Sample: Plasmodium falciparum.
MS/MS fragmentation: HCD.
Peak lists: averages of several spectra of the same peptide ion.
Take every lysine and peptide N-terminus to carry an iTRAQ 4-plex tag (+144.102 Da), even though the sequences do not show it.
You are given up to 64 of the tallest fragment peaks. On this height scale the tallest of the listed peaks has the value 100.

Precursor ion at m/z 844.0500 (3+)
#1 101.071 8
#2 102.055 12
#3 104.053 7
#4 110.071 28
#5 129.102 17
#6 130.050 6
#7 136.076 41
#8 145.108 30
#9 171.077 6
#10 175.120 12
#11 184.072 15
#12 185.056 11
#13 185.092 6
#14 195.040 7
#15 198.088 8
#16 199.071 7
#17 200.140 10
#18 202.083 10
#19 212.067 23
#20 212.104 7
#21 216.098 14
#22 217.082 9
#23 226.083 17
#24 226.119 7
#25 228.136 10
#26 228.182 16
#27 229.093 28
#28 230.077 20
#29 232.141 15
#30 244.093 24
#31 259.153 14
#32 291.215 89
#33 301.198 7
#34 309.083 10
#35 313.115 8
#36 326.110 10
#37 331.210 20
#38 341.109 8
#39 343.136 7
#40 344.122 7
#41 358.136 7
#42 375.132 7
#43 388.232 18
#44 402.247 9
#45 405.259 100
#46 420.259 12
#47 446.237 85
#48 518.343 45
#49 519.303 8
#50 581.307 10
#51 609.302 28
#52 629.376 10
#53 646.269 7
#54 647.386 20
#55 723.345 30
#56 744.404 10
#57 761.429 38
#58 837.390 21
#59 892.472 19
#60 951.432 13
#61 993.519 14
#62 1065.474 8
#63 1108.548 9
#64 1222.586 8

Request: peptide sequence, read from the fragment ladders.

From precursor m/z 844.0500 and charge 3+, the neutral mass comes to 2529.128 Da.

y series, C-terminal end first, starting from the mass of water plus a proton (19.018):
y1 291.215: +272.197 = K(+144.10)
y2 405.259: +114.044 = N
y3 518.343: +113.084 = L/I
y4 647.386: +129.043 = E
y5 761.429: +114.043 = N
y6 892.472: +131.043 = M
y7 993.519: +101.047 = T
y8 1108.548: +115.029 = D
y9 1222.586: +114.038 = N
The gap from the last y ion to the whole peptide (MH+) is 1307.55, which corresponds to an unread stretch

b series, read from the N-terminus, starting from a proton (1.007):
b1 232.141: +231.134 = S with the terminal +144.10
b2 331.210: +99.069 = V
b3 446.237: +115.027 = D
b4 609.302: +163.065 = Y
b5 723.345: +114.043 = N
b6 837.390: +114.045 = N
b7 951.432: +114.042 = N
b8 1065.474: +114.042 = N

Across the two ladders, b 1065.474 to the complement of y 1222.586: 243.08 = tentatively D + Q, or E + N, or G + W, order unknown

Together the steps give SVDYNNNN[243.08 Da]NDTMNELNK, with each open stretch written as its mass. Mass does not tell L from I, so L stands for either.

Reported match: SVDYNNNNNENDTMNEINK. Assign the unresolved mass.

- NE: calculated 243.086, observed 243.08
The peptide's calculated mass is 2529.128 Da.

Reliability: confident, 99%
Fragment annotation: y2 405.26; y1 291.22; b3 446.24; y3 518.34; imm Y 136.08; y5 761.43; b5 723.35; intact tag 145.11; b4 609.30; internal NN 229.09; internal NE 244.09; b6 837.39; internal ND 230.08; y4 647.39; b2 331.21; y6 892.47; y2-NH3 388.23; internal NE-H2O 226.08; b1 232.14; internal NE-CO 216.10; y7 993.52; b7 951.43; imm E 102.06; internal ND-CO 202.08; y4-H2O 629.38; a4 581.31; internal IN 228.14; internal IN-CO 200.14; y5-NH3 744.40; internal DT 217.08; y8 1108.55; b8 1065.47; y9 1222.59; internal DT-H2O 199.07; imm M 104.05; internal MNE 375.13; internal NNE 358.14; internal NNN 343.14